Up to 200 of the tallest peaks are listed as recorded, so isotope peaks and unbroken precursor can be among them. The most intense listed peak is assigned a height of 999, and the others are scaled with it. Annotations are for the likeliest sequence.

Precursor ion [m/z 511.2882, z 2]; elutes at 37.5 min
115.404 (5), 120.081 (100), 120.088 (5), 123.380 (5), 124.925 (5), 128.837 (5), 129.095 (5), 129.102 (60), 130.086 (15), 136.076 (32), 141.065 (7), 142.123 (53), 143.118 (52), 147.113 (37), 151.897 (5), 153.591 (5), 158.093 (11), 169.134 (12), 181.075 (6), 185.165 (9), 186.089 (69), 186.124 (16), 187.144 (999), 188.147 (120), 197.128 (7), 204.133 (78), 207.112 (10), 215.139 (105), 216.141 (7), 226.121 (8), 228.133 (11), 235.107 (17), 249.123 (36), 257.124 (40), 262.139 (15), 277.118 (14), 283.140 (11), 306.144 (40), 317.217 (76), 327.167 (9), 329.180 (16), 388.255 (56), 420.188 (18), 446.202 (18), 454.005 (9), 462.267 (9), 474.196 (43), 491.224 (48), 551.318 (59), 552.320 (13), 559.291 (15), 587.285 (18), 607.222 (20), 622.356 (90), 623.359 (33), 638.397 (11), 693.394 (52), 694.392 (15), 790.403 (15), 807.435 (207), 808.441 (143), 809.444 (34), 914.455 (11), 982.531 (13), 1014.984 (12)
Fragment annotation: 147.113 y1 +K, 204.133 y2 +G, 317.217 y3 +L, 388.255 y4 +A, 551.318 y5 +Y, 622.356 y6 +A, 693.394 y7 +A, 807.435 y8 +N, 215.139 b2 +TI, 329.180 b3 +N, 129.102 y1-H2O, 130.086 y1-NH3, 186.124 y2-H2O, 790.403 y8-NH3, 197.128 b2-H2O, 187.144 a2, 158.093 int. NA-CO, 186.089 int. NA, 207.112 int. AY-CO, 228.133 int. IN, 235.107 int. AY, 257.124 int. NAA, 306.144 int. AAY, 420.188 int. NAAY, 136.076 Y immonium, 188.147 a2 isotope, 216.141 b2 isotope, 552.320 y5 isotope, 623.359 y6 isotope, 694.392 y7 isotope, 808.441 y8 isotope, 809.444 y8 2nd isotope
Best candidate: TINAAYALGK
Certainty: 99%
PTMs: none
Monoisotopic mass: 1020.5604 Da
Precursor neutral mass: 1020.562 Da

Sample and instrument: This sample is of Homo sapiens origin. The experiment used HCD for fragmentation.